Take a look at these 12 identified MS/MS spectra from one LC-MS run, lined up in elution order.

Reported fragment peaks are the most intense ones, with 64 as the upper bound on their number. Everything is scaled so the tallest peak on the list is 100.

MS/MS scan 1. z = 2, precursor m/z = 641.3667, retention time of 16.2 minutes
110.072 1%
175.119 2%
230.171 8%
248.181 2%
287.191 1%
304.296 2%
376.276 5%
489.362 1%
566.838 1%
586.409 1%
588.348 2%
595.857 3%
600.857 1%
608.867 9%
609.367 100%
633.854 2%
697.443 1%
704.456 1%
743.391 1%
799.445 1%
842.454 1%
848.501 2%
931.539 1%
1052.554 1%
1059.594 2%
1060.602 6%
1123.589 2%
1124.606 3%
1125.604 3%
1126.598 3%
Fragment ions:
230.171 → intact tag
287.191 → b1
376.276 → y1
489.362 → y2
609.367 → p-CH4SO++
704.456 → y4
842.454 → b7-CH4SO
848.501 → y6
931.539 → y7-CH4SO
Peptide: (+229.16)-GM(+15.99)GSSQLK(+229.16) (prob. 90%)
Molecular formula: C48[13C]8H98N12[15N]2O17S
Monoisotopic mass: 1280.7164 Da
Mass error: +1.9 ppm

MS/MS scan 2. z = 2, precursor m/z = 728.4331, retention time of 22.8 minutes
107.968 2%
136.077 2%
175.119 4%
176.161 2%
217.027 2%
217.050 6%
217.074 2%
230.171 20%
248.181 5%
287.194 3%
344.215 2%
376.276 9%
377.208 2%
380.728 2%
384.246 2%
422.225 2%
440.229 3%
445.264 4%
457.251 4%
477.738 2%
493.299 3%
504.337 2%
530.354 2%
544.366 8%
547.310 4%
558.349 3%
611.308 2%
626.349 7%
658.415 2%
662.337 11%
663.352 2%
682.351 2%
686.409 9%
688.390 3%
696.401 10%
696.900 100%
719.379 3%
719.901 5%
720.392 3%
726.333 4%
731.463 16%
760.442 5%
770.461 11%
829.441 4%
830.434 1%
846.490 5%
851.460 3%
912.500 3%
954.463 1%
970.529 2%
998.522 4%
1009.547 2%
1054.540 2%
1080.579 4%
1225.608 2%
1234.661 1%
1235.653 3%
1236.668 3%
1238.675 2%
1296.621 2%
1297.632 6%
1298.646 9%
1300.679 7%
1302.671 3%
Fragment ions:
230.171 → intact tag
376.276 → y1
445.264 → b2
530.354 → a3
544.366 → y3
558.349 → b3
686.409 → b4
770.461 → y5
912.500 → b6
1009.547 → b7
1080.579 → b8
Peptide: (+229.16)-SQLQPEPAK(+229.16) (prob. 90%)
Molecular formula: C59[13C]8H112N14[15N]2O19
Monoisotopic mass: 1454.8499 Da
Mass error: +1.2 ppm
Looks chimeric with: (+229.16)-GGGPQPQFPGQR (2+, m/z 727.89): y1 175.119, b2 344.215, y4 457.251, b5 626.349, b7 851.460, b8 998.522, y9 1054.540

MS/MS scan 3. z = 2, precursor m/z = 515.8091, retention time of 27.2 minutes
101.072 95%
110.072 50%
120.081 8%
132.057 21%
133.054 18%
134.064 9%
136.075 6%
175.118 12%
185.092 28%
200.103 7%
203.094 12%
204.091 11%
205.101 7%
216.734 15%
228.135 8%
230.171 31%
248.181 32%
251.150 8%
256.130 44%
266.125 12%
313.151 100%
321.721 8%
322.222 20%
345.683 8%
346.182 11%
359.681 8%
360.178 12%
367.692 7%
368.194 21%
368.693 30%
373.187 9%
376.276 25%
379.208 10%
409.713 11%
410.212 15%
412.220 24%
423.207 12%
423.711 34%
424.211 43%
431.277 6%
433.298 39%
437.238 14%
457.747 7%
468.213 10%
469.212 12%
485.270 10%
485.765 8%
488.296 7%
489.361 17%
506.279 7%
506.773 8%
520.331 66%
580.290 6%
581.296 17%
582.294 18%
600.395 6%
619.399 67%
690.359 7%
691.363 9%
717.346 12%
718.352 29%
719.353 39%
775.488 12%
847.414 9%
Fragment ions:
185.092 → b2
200.103 → int AAG
228.135 → a3
230.171 → intact tag
256.130 → b3
313.151 → b4
376.276 → y1
412.220 → b5
433.298 → y2
520.331 → y3
619.399 → y4
775.488 → y6
Peptide: (+42.01)-AAAGVVSGK(+229.16) (prob. 99%)
Molecular formula: C42[13C]4H80N11[15N]O14
Monoisotopic mass: 1029.6021 Da
Mass error: +1.5 ppm

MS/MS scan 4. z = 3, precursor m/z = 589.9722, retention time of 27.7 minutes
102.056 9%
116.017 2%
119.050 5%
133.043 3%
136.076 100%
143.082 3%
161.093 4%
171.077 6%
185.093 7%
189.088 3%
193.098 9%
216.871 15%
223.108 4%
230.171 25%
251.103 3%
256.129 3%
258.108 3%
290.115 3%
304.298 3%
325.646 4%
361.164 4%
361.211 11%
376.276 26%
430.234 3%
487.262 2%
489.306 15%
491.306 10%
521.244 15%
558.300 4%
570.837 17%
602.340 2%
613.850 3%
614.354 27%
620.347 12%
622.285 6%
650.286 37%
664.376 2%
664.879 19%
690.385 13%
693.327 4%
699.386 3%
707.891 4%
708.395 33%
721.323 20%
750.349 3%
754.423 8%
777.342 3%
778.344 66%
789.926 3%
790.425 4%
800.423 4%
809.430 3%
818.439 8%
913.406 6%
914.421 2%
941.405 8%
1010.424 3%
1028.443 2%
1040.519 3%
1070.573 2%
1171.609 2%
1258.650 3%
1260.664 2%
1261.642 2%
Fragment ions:
185.093 → b2
256.129 → b3
430.234 → y4
487.262 → y5
558.300 → y6
754.423 → y8
Peptide: (+42.01)-AAAGSAAVSGAGTPVAGPTGR (prob. 90%)
Molecular formula: C73H122N24O27
Monoisotopic mass: 1766.8911 Da
Mass error: +2.1 ppm
Looks chimeric with: (+229.16)-MC(+57.02)EAGYSTSYK(+229.16)EDK(+229.16) (4+, m/z 589.80): y1 376.276, y2 491.306, b2 521.244, y3 620.347, b3 650.286, b4 721.323, b5 778.344, b6 941.405, b7 1028.443

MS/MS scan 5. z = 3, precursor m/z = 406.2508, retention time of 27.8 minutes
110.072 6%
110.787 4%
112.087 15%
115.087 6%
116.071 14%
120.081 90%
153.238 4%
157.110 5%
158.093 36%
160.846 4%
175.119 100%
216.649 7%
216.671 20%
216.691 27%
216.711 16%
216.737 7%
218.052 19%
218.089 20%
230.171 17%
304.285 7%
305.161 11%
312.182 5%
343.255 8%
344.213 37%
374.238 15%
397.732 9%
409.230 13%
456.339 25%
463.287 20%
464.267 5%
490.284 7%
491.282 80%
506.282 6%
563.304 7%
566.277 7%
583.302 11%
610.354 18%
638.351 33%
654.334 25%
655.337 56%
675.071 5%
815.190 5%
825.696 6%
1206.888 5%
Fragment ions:
110.072 → imm(H)
112.087 → imm(R-NH3)
157.110 → y1-H2O
158.093 → y1-NH3
175.119 → y1
230.171 → intact tag
312.182 → y2
343.255 → b1
409.230 → y3
456.339 → b2
506.282 → y4
563.304 → y5
Peptide: (+229.16)-LLPTGPPHR (prob. 99%)
Molecular formula: C53[13C]4H94N15[15N]O13
Monoisotopic mass: 1215.7291 Da
Mass error: +1.2 ppm

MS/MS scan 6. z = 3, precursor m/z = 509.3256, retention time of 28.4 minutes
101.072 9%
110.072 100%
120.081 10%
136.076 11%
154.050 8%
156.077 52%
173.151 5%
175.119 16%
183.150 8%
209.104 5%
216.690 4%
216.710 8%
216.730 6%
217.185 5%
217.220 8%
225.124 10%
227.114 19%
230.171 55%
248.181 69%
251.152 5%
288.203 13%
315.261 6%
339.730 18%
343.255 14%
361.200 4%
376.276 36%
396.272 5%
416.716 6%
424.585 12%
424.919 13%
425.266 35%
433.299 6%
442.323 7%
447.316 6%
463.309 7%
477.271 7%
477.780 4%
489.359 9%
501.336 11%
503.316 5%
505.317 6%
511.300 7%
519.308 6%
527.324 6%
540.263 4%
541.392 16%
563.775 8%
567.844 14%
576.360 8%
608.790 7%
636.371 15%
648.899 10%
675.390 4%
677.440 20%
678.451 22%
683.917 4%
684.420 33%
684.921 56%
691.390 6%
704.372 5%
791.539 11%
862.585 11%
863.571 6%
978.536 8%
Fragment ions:
120.081 → imm(F)
230.171 → intact tag
376.276 → y1
425.266 → b3++
489.359 → y2
503.316 → p-H2O+++
519.308 → b5++
677.440 → y4
Peptide: (+229.16)-FK(+229.16)DSTIK(+229.16) (prob. 90%)
Molecular formula: C62[13C]12H123N12[15N]3O18
Monoisotopic mass: 1524.9484 Da
Mass error: +4.3 ppm

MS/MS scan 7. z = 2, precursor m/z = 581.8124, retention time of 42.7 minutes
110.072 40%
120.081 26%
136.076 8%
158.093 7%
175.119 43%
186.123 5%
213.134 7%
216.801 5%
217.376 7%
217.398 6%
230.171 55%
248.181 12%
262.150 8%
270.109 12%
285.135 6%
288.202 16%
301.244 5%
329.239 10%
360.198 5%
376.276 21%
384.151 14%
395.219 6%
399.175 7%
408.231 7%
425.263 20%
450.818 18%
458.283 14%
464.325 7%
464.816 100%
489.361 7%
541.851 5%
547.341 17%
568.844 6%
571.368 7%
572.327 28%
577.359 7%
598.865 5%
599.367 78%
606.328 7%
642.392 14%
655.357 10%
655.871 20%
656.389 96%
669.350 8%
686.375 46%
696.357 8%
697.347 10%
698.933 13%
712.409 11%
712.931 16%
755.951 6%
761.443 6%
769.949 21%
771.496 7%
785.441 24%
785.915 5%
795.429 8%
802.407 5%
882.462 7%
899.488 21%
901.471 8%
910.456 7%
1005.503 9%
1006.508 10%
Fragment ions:
120.081 → imm(F)
136.076 → imm(Y)
158.093 → y1-NH3
175.119 → y1
230.171 → intact tag
262.150 → y2
655.357 → y5
802.407 → b4
901.471 → b5
Peptide: (+229.16)-YDFFVSR (prob. 90%)
Molecular formula: C53[13C]4H80N11[15N]O14
Monoisotopic mass: 1161.6021 Da
Mass error: +7.0 ppm
Looks chimeric with: (+229.16)-VELK(+229.16)PGDNLNVNFHLR (4+, m/z 581.59): y2 288.202, y3 425.263, b2 458.283, b3 571.368, y4 572.327, y5 686.375, y6 785.441, y7 899.488

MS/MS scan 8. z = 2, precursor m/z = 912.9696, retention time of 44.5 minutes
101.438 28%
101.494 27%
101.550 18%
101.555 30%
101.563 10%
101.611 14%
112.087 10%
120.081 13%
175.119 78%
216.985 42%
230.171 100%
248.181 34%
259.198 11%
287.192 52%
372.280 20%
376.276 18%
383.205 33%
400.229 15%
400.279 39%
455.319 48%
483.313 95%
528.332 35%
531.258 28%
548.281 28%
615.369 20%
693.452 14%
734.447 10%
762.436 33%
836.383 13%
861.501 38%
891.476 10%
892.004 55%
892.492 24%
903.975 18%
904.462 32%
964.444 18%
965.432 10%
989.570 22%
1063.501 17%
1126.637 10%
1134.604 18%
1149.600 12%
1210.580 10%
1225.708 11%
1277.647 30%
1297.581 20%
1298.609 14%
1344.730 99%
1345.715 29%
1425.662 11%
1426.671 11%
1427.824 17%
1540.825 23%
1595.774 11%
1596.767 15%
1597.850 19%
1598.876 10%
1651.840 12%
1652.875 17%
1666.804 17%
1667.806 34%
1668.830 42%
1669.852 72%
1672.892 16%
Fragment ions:
112.087 → imm(R-NH3)
120.081 → imm(F)
175.119 → y1
230.171 → intact tag
259.198 → a1
287.192 → b1
372.280 → a2
400.279 → b2
528.332 → b3
531.258 → y4-NH3
548.281 → y4
615.369 → b4
762.436 → b5
836.383 → y6
861.501 → b6
903.975 → p-H2O++
904.462 → p-NH3++
964.444 → y7
989.570 → b7
1063.501 → y8
1149.600 → b8
1210.580 → y9
1277.647 → b9
1297.581 → y10
1425.662 → y11
1426.671 → y11 13C
Peptide: (+229.16)-GLQSFVQC(+57.02)QPFER (prob. 99%)
Molecular formula: C78[13C]4H126N21[15N]O23S
Monoisotopic mass: 1823.9191 Da
Mass error: +3.0 ppm

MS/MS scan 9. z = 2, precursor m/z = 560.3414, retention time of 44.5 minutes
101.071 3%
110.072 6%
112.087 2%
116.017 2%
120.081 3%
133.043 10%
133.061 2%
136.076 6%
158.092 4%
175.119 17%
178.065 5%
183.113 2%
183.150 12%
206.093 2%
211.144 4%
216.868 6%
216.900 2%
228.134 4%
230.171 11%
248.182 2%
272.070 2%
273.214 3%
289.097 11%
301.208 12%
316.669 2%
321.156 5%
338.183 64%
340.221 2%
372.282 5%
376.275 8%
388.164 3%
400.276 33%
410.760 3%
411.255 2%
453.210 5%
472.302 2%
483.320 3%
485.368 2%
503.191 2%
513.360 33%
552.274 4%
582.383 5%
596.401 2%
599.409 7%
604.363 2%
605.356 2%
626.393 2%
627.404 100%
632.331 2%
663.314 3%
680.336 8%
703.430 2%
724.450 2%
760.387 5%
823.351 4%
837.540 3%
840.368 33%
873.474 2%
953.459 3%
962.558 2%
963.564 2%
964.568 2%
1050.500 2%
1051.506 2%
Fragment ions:
112.087 → imm(R-NH3)
120.081 → imm(F)
158.092 → y1-NH3
175.119 → y1
230.171 → intact tag
604.363 → b3
703.430 → b4
Peptide: (+229.16)-FLNVIER (prob. 85%)
Molecular formula: C49[13C]4H87N12[15N]O13
Monoisotopic mass: 1118.6651 Da
Mass error: +2.8 ppm
Looks chimeric with: (+229.16)-AVLNPLC(+57.02)QVDYR (3+, m/z 559.64): y2 338.183, b2 400.276, y3 453.210, b3 513.360, y4 552.274, b4 627.404, y5 680.336, b5 724.450, b6 837.540, y6 840.368, y8 1050.500

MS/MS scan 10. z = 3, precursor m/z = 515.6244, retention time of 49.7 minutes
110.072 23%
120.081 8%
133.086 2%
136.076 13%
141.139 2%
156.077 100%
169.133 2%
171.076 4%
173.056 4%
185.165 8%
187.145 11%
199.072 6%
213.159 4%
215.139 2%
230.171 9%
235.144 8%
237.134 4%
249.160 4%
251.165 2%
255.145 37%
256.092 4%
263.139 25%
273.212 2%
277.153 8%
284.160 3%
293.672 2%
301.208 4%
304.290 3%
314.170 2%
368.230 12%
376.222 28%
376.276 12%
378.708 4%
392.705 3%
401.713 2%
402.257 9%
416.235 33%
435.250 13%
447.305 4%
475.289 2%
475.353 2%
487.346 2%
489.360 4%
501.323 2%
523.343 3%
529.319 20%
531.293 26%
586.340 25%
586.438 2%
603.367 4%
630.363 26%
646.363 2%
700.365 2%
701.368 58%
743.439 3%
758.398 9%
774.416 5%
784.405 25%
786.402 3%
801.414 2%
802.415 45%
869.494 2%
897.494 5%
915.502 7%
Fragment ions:
110.072 → imm(H)
136.076 → imm(Y)
156.077 → y1
173.056 → int GD
185.165 → int IV-CO
187.145 → int TI-CO
213.159 → int IV
215.139 → int TI
230.171 → intact tag
235.144 → int VY-CO
237.134 → y2-H2O
249.160 → int YL-CO
255.145 → y2
263.139 → int VY
273.212 → a1
277.153 → int YL
301.208 → b1
368.230 → y3
376.222 → int IVY
416.235 → b2
475.289 → int VYLV
501.323 → a3
529.319 → b3
531.293 → y4
586.340 → b4
630.363 → y5
701.368 → b5
774.416 → a6
784.405 → b6-H2O
802.415 → b6
897.494 → b7-H2O
915.502 → b7
Peptide: (+229.16)-ADIGDTIVYLVH (prob. 99%)
Molecular formula: C68[13C]4H114N15[15N]O21
Monoisotopic mass: 1543.8449 Da
Mass error: +4.2 ppm

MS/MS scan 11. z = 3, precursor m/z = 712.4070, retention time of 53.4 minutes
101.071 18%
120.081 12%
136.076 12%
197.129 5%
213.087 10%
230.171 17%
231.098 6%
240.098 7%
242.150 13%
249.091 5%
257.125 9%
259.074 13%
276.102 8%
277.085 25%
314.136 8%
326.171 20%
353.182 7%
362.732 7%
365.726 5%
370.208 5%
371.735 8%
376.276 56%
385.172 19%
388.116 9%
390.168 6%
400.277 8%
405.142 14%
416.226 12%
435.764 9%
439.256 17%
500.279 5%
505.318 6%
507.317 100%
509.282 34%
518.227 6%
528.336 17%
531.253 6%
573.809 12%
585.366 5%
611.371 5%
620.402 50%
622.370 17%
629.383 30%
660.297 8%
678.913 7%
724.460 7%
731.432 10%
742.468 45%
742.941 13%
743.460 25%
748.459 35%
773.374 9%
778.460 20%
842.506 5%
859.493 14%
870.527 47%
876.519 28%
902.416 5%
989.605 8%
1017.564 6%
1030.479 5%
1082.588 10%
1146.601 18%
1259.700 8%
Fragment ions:
101.071 → imm(Q)
230.171 → intact tag
242.150 → int LQ
249.091 → int M(+15.99)E-CO
257.125 → int QQ
259.074 → int M(+15.99)E-H2O
276.102 → int QM(+15.99)
277.085 → int M(+15.99)E
370.208 → int LQQ
376.276 → y1
390.168 → int M(+15.99)EL
400.277 → b2
405.142 → int QM(+15.99)E
507.317 → y2
518.227 → int LQM(+15.99)E
528.336 → b3
611.371 → b4-H2O
620.402 → y3
629.383 → b4
724.460 → b5-H2O
731.432 → y4-NH3
742.468 → b5
748.459 → y4
859.493 → y5-NH3
870.527 → b6
876.519 → y5
989.605 → y6
1017.564 → b7
1146.601 → b8
1259.700 → b9
Peptide: (+229.16)-AVQTLQM(+15.99)ELQQIMK(+229.16) (prob. 99%)
Molecular formula: C87[13C]8H165N21[15N]2O27S2
Monoisotopic mass: 2134.1896 Da
Mass error: +4.5 ppm
Looks chimeric with: (+229.16)-LK(+229.16)DLEEGIQALM(+15.99)QELEDGSPR (4+, m/z 712.13): y4 416.226, y5 531.253, y6 660.297, y9 1030.479

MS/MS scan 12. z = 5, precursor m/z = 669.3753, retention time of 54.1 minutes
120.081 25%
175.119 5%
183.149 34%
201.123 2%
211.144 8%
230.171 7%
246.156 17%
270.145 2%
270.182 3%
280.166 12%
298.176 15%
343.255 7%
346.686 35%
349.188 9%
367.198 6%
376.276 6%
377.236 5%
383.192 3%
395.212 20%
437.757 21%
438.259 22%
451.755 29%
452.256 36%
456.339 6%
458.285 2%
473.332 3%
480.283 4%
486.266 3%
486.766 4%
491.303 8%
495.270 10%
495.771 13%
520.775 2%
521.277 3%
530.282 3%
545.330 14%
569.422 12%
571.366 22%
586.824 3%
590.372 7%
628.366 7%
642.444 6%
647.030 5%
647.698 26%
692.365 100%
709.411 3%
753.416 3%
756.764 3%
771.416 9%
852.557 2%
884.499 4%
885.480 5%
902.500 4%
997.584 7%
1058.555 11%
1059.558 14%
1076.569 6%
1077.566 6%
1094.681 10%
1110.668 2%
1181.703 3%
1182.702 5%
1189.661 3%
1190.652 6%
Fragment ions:
120.081 → imm(F)
230.171 → intact tag
246.156 → y2++
376.276 → y1
491.303 → y2
590.372 → y3
756.764 → b15+++
885.480 → b18+++
902.500 → y11++
1058.555 → y7-NH3
1059.558 → y7-NH3 13C
1190.652 → b16-NH3++
Peptide: (+229.16)-ELINNELSHFLEEIK(+229.16)EQEVVDK(+229.16) (prob. 90%)
Molecular formula: C141[13C]12H247N32[15N]3O47
Monoisotopic mass: 3341.8327 Da
Mass error: +2.2 ppm

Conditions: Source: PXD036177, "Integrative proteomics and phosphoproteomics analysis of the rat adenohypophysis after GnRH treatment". The analysed material came from Rattus norvegicus. Adenohypophysis lysed in 8 M urea, reduced, alkylated, trypsin digested, TMT labelled, high-pH reverse-phase fractionated, IMAC phosphopeptide enrichment; EASY-nLC 1200 nanoLC coupled to Q Exactive HF-X, DDA, MaxQuant. Experimental condition: material: adenohypophysis; multiplexed conditions: negative control and GnRH (gonadorelin) treated. The protease here was trypsin. MS/MS fragmentation: HCD.